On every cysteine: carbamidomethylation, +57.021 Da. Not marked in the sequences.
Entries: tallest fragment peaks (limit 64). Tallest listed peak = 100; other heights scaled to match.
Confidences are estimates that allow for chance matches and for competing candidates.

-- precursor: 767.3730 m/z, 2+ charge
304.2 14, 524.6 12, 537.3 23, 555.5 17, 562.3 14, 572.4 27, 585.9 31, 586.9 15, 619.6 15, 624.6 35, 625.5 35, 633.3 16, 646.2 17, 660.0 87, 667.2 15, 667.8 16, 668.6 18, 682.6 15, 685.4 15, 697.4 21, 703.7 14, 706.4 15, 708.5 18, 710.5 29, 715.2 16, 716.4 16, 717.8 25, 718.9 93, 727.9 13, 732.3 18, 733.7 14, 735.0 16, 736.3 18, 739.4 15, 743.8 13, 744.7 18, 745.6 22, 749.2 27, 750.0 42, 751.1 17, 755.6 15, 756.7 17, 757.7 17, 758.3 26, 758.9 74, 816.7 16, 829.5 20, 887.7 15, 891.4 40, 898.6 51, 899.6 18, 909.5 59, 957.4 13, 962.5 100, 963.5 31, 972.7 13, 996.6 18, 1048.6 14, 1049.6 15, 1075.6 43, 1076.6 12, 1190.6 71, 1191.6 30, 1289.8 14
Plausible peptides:
1) NTKDIAESIEEER 0.99
Mods: none | Theoretical neutral mass: 1532.7318 Da | Error: -0.2 ppm | Matched intensity: 34% | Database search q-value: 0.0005 | From protein: C3H1-type domain-containing protein (CHLRE_01g014050v5, A0A2K3E5M6) | Observed mass: 1532.731 Da
Peak annotations: 304.2 y2, 562.3 y4, 572.4 b5, 625.5 b6-H2O, 660.0 y11^2, 710.5 y12^2, 758.3 precursor-H2O^2, 891.4 y7, 962.5 y8, 963.5 y8 isotope, 1075.6 y9, 1076.6 y9 isotope, 1190.6 y10, 1191.6 y10 isotope

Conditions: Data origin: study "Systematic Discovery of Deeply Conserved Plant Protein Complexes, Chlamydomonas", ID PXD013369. Organism: Chlamydomonas reinhardtii. The sample was digested using trypsin. Expect fragment mass errors of up to 0.5 m/z.